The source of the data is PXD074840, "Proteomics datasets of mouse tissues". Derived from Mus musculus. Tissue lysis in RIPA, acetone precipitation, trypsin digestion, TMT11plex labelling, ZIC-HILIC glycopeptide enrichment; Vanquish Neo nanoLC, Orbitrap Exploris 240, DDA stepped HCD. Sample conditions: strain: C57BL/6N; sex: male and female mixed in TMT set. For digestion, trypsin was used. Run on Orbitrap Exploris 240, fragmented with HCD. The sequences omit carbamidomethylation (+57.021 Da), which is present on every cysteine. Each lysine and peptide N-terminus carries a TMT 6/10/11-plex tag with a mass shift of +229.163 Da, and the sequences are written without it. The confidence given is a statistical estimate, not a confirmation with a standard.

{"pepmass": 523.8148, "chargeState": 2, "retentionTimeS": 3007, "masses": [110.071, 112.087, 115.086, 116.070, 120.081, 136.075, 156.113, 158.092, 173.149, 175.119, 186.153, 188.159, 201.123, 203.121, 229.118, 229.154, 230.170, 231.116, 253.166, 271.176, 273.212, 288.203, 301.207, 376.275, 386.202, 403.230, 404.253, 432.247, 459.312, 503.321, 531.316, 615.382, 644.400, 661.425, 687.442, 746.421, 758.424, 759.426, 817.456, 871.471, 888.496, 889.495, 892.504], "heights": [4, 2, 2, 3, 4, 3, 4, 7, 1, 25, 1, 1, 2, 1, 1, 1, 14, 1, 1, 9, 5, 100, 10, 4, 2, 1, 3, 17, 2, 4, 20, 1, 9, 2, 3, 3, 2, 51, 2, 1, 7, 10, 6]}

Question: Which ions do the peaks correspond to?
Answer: 175.119 y1+, 288.203 y2+, 403.230 y3+, 615.382 y5+, 746.421 y6+, 301.207 b1+, 432.247 b2+, 531.316 b3+, 644.400 b4+, 759.426 b5+, 158.092 y1-NH3+, 271.176 y2-NH3+, 386.202 y3-NH3+, 273.212 a1+, 404.253 a2+, 503.321 a3+, 201.123 internal LD-CO, 203.121 internal MV-CO, 229.118 internal LD, 231.116 internal MV, 112.087 Imm-R-NH3, 230.170 intact tag

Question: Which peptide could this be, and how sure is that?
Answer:
1) AMVLDLR	99%

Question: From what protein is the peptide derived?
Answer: Proteasome activator complex subunit 2 (Psme2, P97372), residues 204 to 210.

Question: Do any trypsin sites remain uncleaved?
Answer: Missed sites: 0.

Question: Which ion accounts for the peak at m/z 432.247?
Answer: m/z 432.247, ion b2+, the first 2 residues (AM), charge 1+.